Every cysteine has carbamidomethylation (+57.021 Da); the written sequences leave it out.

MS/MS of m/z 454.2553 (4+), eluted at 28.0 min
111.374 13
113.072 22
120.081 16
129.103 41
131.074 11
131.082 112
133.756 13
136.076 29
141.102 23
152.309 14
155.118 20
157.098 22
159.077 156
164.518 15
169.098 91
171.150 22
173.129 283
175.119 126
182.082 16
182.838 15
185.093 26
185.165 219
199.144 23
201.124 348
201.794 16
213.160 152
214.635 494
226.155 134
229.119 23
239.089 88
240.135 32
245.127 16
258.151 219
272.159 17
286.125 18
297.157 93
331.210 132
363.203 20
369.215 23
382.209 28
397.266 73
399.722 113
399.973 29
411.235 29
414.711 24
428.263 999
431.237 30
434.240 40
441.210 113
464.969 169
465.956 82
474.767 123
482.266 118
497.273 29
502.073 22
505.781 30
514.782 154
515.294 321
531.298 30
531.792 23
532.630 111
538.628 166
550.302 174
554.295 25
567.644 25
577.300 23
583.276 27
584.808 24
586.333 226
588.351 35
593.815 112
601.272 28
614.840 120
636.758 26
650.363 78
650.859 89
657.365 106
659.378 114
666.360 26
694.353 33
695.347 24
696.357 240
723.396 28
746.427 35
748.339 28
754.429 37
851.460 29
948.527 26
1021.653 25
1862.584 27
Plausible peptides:
#1 ISPAQGSPKPPPAASPGVR (very strong, 99%)
Precursor error: +4.1 ppm
Intensity explained: 67%
From protein: Transcription factor EB (TFEB, P19484)
Protein positions: 108-126
Peak labels: internal GV-CO (129.103); internal AS-CO (131.082); internal PA-CO (141.102); internal GV (157.098); internal AS (159.077); internal PA (169.098); a2 (173.129); y1 (175.119); internal SP (185.093); b2 (201.124); y4(2+) (214.635); internal PK (226.155); internal PAA (240.135); y5(2+) (258.151); internal PAQ (297.157); y3 (331.210); internal PPPA (363.203); b4 (369.215); y4-NH3 (411.235); y4 (428.263); internal PPPAA (434.240); internal PAQGS (441.210); y10(2+) (474.767); b10(2+) (482.266); b5 (497.273); y5 (515.294); y17(3+) (538.628); b6 (554.295); y18(3+) (567.644); y6 (586.333); internal PKPPPA (588.351); b13(2+) (614.840); b14(2+) (650.363); y14-NH3(2+) (650.859); y7 (657.365); y14(2+) (659.378); y15(2+) (723.396); y8 (754.429); y10 (948.527)

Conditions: organism=Homo sapiens. Fragmentation was done with HCD.